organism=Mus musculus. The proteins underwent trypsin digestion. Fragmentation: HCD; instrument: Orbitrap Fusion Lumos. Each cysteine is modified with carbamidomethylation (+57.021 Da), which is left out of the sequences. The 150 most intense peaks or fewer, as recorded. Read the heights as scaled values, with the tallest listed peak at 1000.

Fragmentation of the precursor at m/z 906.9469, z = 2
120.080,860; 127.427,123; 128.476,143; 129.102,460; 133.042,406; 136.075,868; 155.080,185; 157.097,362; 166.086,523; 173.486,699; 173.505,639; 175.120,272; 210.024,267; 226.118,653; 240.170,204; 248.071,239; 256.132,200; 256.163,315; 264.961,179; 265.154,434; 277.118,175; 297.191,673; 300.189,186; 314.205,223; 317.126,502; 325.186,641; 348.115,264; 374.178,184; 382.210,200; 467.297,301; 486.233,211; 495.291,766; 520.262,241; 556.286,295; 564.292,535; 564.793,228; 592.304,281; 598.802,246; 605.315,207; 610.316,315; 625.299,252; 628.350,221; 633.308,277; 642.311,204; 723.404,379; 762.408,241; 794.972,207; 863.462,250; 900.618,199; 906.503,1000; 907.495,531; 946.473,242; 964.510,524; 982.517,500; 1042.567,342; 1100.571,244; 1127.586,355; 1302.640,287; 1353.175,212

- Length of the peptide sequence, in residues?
  18 residues.

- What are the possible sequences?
  1. GPAVGIDLGTTYSCVGVF - 99%

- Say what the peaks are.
  166.086 y(1), 265.154 y(2), 155.080 b(2), 226.118 b(3), 325.186 b(4), 382.210 b(5), 495.291 b(6), 610.316 b(7), 723.404 b(8), 982.517 b(11), 592.304 b(7)-H2O, 762.408 b(9)-H2O, 863.462 b(10)-H2O, 964.510 b(11)-H2O, 297.191 a(4), 467.297 a(6), 129.102 internal VG-CO, 157.097 internal VG, 248.071 internal SC, 256.163 internal VGV, 317.126 internal CVG, 120.080 imm. F, 133.042 imm. C(cam), 136.075 imm. Y

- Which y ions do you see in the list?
  y1 and y2.

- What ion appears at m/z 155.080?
  The peak at m/z 155.080 is b(2): the first 2 residues (GP), charge 1+.

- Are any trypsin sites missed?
  No missed cleavages.